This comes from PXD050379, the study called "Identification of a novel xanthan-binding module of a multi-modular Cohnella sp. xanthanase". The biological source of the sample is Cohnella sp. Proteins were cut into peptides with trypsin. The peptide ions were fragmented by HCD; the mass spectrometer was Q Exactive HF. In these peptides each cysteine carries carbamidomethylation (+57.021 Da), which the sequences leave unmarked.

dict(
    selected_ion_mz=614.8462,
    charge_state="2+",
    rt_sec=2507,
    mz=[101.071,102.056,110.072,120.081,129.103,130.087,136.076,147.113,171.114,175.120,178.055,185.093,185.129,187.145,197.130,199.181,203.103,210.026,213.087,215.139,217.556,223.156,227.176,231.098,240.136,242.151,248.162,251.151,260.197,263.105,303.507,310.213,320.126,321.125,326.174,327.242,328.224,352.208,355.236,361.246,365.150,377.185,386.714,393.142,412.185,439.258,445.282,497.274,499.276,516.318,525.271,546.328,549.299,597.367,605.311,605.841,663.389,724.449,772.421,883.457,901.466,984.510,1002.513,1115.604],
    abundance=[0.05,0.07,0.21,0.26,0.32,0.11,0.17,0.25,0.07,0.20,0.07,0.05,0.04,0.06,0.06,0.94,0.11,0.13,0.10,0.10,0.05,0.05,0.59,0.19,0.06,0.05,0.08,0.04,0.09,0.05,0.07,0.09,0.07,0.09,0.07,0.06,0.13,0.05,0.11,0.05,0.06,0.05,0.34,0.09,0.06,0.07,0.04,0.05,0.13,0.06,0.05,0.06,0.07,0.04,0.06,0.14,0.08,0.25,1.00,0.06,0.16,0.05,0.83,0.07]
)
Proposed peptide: ILTEPENALTK, 99%
Modified residues: none
Bonds covered: 8 of 10
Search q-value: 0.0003
Peak identities:
102.056  imm E
129.103  y1-H2O
130.087  y1-NH3
147.113  y1
185.129  internal-AL
187.145  internal-LT-CO
197.130  internal-LT-H2O
199.181  a2
203.103  internal-TE-CO
213.087  internal-TE-H2O
215.139  internal-LT
227.176  b2
231.098  internal-TE
248.162  y2
310.213  b3-H2O
328.224  b3
361.246  y3
386.714  y7(2+)
412.185  internal-PENA
439.258  b4-H2O
525.271  internal-PENAL
546.328  y5
549.299  y10-H2O(2+)
605.841  precursor-H2O(2+)
772.421  y7
883.457  y8-H2O
901.466  y8
984.510  y9-H2O
1002.513  y9
1115.604  y10